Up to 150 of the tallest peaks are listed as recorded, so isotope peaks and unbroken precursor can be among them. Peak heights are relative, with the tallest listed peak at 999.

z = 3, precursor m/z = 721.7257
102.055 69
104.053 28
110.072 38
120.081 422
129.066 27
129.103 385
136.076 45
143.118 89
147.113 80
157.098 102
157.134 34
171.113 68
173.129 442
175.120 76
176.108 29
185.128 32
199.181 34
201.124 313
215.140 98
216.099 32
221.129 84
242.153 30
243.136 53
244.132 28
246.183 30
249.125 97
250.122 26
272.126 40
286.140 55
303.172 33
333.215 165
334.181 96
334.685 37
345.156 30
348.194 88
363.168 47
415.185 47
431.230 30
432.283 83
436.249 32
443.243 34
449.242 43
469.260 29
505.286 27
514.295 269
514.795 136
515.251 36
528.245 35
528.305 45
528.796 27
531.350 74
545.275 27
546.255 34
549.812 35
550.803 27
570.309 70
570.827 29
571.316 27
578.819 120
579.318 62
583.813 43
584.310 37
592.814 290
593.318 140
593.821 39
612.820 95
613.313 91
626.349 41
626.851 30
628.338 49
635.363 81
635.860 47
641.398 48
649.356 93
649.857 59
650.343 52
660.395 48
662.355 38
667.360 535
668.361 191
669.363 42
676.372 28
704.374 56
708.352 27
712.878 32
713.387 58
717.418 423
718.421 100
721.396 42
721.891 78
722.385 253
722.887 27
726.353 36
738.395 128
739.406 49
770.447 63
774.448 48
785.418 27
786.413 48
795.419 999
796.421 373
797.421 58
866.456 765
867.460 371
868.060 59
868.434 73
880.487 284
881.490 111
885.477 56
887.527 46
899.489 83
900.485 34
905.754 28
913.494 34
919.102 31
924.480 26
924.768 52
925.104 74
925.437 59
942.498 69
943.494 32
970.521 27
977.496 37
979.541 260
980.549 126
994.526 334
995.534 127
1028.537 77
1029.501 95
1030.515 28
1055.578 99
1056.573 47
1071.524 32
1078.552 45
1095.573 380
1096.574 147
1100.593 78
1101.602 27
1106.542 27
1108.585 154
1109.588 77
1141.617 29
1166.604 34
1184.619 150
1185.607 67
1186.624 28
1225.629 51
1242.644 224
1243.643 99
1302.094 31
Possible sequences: {"GVDKKLEDGIEIAGAPTFFR": "very strong"}
Modified residues: none
Calculated mass: 2162.1372 Da
Matched intensity: 52%
Bonds covered: 15 of 19
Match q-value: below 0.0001
Protein: UPF0033 domain-containing protein (MMP1634, Q6LWS2)
Organism: Methanococcus maripaludis
Order not shown by the fragments: G1-V2, K4-L6
Matched peaks:
102.055 → immonium E
120.081 → immonium F
129.066 → internal-AG
129.103 → a2+
143.118 → internal-GI-CO
157.098 → b2+
157.134 → internal-IA-CO
171.113 → internal-GI
175.120 → y1+
185.128 → internal-IA
215.140 → internal-LE-CO
221.129 → internal-TF-CO
242.153 → internal-IAG
243.136 → internal-LE
244.132 → a3+
249.125 → internal-TF
272.126 → b3+
286.140 → internal-DGI
334.181 → y5++
334.685 → y5++ isotope
415.185 → internal-LEDG
443.243 → b8++
469.260 → y3+
570.309 → y4+
571.316 → y4+ isotope
583.813 → b11-H2O++
584.310 → b11-H2O++ isotope
592.814 → b11++
593.318 → b11++ isotope
593.821 → b11++ 2nd isotope
641.398 → b6+
649.356 → b12++
649.857 → b12++ isotope
667.360 → y5+
668.361 → y5+ isotope
669.363 → y5+ 2nd isotope
676.372 → b13-NH3++
704.374 → b14-H2O++
713.387 → b14++
738.395 → y6+
770.447 → b7+
795.419 → y7+
796.421 → y7+ isotope
797.421 → y7+ 2nd isotope
866.456 → y8+
867.460 → y8+ isotope
868.434 → b8-NH3+
885.477 → b8+
924.480 → b9-H2O+
942.498 → b9+
943.494 → b9+ isotope
979.541 → y9+
980.549 → y9+ isotope
1055.578 → b10+
1056.573 → b10+ isotope
1108.585 → y10+
1109.588 → y10+ isotope
1166.604 → b11-H2O+
1184.619 → b11+
Likely co-fragmented peptide: SLFTNYGEVVSVK, charge 2, m/z 721.88; its peaks: y1+ 147.113, b2+ 201.124, y2+ 246.183, y3+ 333.215, b3+ 348.194, y4+ 432.283, b4+ 449.242, y5+ 531.350, y6+ 660.395, y7+ 717.418, b6+ 726.353, y8+ 880.487, y9+ 994.526, y10+ 1095.573, y11+ 1242.644

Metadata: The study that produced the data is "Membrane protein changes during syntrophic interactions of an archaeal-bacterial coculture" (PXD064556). The study's record names Nitratidesulfovibrio vulgaris str. Hildenborough and Methanococcus maripaludis S2. Sample details: material: whole cells; medium: CCMA medium, anaerobic, 37 °C; time: stationary phase. The protease here was trypsin. Spectra were acquired by HCD fragmentation; the instrument was Orbitrap Exploris 480.